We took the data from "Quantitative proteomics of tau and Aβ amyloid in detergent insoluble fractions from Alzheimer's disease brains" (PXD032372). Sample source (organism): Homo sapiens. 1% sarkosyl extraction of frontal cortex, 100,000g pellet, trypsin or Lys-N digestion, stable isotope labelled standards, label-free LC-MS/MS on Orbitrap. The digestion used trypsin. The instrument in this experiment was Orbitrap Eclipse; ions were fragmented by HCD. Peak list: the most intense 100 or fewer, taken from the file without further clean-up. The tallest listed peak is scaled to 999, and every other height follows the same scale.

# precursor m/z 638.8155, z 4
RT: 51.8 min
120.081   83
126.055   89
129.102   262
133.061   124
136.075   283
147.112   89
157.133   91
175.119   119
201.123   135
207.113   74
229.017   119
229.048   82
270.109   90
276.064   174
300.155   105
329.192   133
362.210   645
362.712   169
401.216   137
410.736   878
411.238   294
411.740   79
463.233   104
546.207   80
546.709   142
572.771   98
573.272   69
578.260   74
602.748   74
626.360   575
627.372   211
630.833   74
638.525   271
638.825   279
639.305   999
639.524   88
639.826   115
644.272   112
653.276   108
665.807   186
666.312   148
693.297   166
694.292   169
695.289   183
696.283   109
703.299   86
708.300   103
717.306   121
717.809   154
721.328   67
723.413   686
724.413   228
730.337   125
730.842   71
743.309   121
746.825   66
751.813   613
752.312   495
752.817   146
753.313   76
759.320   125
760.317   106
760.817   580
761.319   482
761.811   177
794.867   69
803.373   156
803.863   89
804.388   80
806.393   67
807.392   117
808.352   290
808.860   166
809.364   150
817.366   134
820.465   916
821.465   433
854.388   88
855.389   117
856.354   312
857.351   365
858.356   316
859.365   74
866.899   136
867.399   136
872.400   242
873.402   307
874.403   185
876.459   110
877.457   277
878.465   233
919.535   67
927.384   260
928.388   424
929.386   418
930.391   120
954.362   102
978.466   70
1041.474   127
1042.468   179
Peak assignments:
imm(Y) 136.075
y1 175.119
SI internal 201.123
b2 276.064
y6^2 362.210
y6^2 13C 362.712
y3 401.216
y7^2 410.736
y7^2 13C 411.238
y7^2 13C2 411.740
b8^2 546.207
b14^3 578.260
b9^2 602.748
y5 626.360
b10-H2O^2 644.272
b10^2 653.276
b11-H2O^2 708.300
b11^2 717.306
b11^2 13C 717.809
y6 723.413
y6 13C 724.413
b12-H2O^2 751.813
b12-H2O^2 13C 752.312
b12-H2O^2 13C2 752.817
b12-H2O^2 13C3 753.313
b12^2 760.817
b12^2 13C 761.319
b13-H2O^2 808.352
b13-H2O^2 13C 808.860
b13-H2O^2 13C2 809.364
b13^2 817.366
y7 820.465
y7 13C 821.465
b14^2 866.899
b14^2 13C 867.399
y8 919.535
b7 954.362
Interpretation: DC[Carbamidomethyl]YKEEEHLTQSIVPPPKPER
Estimated confidence: 99%
Mods: carbamidomethylation on C2
Elemental formula: C111H174N30O37S
Calculated mass: 2551.2377 Da
Mass error: -1.9 ppm
Share of listed intensity explained: 49%
Backbone bonds with an ion: 13 of 20
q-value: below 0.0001
From protein: Rho GTPase-activating protein 32 (ARHGAP32, A7KAX9)
Protein positions: 1965-1985
Species: Homo sapiens
Likely interfering peptide: EKEAEDGIIAYDDC[Carbamidomethyl]GVK [z=3] - y1 147.112, y4 463.233, b7 759.320, y7 856.354, b8 872.400, y8 927.384